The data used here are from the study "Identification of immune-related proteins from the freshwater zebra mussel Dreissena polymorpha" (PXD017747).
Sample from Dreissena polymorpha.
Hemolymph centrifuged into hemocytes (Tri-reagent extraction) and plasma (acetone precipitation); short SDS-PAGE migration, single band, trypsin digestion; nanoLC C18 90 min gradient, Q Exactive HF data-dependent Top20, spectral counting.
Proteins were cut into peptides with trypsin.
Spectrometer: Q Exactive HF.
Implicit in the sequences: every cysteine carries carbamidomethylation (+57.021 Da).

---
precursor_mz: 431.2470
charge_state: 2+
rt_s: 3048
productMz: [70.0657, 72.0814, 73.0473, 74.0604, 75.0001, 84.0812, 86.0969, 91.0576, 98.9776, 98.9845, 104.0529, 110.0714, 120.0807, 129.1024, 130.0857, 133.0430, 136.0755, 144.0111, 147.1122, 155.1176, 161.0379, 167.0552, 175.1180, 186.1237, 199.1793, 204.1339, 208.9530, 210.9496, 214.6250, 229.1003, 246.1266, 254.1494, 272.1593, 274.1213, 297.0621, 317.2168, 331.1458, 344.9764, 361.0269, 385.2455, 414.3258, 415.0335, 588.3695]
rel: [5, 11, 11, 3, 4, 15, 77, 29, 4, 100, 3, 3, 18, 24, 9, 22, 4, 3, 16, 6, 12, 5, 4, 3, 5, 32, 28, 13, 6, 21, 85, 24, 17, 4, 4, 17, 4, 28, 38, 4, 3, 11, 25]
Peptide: CLGTLLGK - very high, 98%
PTMs: only the fixed ones
Molecular formula: C37H68N10O11S
Theoretical neutral mass: 860.4790 Da
Error: +0.5 ppm
Share of listed intensity explained: 50%
Bond coverage: 5 of 7
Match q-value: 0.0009
From protein: phosphoglycerate dehydrogenase (DPMN_057570, A0A9D4C0G7)
Position in protein: 243-250
Organism: Dreissena polymorpha
Precursor neutral mass: 860.479 Da
Residues whose order the peaks leave open: C1-L2, T4-L5
Interpreted peaks: 246.1266 [a2], 86.0969 [L/I immonium], 204.1339 [y2], 588.3695 [y6], 254.1494 [LGT-H2O internal], 129.1024 [y1-H2O], 133.0430 [a1], 272.1593 [LGT internal], 317.2168 [y3], 147.1122 [y1], 84.0812 [K-NH3 immonium], 130.0857 [y1-NH3], 331.1458 [b3], 385.2455 [LGTL internal], 274.1213 [b2], 74.0604 [T immonium], 186.1237 [y2-H2O]